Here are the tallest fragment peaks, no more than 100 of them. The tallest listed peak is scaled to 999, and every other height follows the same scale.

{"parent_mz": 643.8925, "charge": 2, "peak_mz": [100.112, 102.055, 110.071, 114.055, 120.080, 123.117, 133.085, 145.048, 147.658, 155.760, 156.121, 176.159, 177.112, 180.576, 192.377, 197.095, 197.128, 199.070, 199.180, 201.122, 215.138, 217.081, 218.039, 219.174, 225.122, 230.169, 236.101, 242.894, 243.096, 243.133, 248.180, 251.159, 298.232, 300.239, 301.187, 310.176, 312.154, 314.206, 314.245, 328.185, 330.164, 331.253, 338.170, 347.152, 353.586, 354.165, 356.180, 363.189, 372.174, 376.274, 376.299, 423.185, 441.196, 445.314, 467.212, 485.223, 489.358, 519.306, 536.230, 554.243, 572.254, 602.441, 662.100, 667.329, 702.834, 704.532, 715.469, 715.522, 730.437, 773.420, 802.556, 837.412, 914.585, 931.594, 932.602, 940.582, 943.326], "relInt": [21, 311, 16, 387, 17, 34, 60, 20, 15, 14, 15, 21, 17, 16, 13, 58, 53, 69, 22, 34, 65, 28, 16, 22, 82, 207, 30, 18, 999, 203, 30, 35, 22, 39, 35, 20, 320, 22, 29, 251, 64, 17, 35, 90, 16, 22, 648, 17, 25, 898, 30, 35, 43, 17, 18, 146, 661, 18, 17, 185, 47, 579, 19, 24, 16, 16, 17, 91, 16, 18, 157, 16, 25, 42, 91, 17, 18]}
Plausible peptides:
- [+42.0106]-AELESILLK[+229.1629], high, 99%
Mods: acetylation on the N-terminus and a TMT 6/10/11-plex tag on K9
Theoretical neutral mass: 1285.7696 Da
Mass error: +0.7 ppm
Bonds covered: 8 of 8
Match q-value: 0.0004
Protein: Importin N-terminal domain-containing protein (NEMVEDRAFT_v1g248390, A7T0R7)
Residues: 2-10
Neutral mass: 1285.770 Da
Residues whose order the peaks leave open: none
Ion assignments: immonium E at 102.055, b1 at 114.055, int. ES-18 at 199.070, int. SI at 201.122, int. EL-28 at 215.138, int. ES at 217.081, int. EL-18 at 225.122, tag ion at 230.169, b2 at 243.096, int. EL at 243.133, int. LES-18 at 312.154, int. SIL at 314.206, a3 at 328.185, int. LES at 330.164, b3-18 at 338.170, int. ELE-18 at 354.165, b3 at 356.180, int. ELE at 372.174, y1 at 376.274, b4-18 at 467.212, b4 at 485.223, y2 at 489.358, b5-18 at 554.243, b5 at 572.254, y3 at 602.441, b6-18 at 667.329, y4 at 715.522, y5 at 802.556, y6 at 931.594

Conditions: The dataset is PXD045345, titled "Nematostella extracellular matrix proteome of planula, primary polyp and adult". Source organism: Nematostella vectensis. Sample conditions: material: decellularized mesoglea (extracellular matrix). Proteolytic enzyme: trypsin. MS instrument: Q Exactive.